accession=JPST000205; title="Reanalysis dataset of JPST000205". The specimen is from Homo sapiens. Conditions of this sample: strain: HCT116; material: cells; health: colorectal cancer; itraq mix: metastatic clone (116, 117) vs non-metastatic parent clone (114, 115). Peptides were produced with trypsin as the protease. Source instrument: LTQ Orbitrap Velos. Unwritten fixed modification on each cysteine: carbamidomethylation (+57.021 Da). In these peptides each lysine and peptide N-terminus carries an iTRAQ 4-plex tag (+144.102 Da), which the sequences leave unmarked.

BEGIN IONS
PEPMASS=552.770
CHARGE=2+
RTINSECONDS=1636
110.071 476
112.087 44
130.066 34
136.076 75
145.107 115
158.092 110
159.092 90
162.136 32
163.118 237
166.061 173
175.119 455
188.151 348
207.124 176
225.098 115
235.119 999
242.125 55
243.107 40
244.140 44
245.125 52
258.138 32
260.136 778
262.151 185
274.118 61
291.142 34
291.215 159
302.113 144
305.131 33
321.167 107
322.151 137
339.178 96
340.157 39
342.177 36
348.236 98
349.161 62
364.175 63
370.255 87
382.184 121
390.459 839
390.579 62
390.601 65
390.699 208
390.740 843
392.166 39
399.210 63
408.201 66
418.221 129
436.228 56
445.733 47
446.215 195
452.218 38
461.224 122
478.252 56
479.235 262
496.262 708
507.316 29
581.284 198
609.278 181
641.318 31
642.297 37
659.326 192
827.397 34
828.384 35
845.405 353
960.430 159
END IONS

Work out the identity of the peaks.
y1 +R	175.119
y2 +S	262.151
y3 +H	399.210
y4 +P	496.262
y5 +Y	659.326
y6 +W	845.405
b1 +D	260.136
b2 +W	446.215
b3 +Y	609.278
y1-NH3	158.092
y2-H2O	244.140
y2-NH3	245.125
y3-NH3	382.184
y4-H2O	478.252
y4-NH3	479.235
y5-H2O	641.318
y5-NH3	642.297
y6-H2O	827.397
y6-NH3	828.384
a2	418.221
a3	581.284
internal PH-CO	207.124
internal HS	225.098
internal PH	235.119
internal PHS	322.151
H immonium	110.071
R-NH3 immonium	112.087
Y immonium	136.076
W immonium	159.092
intact tag	145.107

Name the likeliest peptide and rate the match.
DWYPHSR, 0.99

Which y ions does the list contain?
y1, y2, y3, y4, y5 and y6.

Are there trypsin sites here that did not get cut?
Count: 0.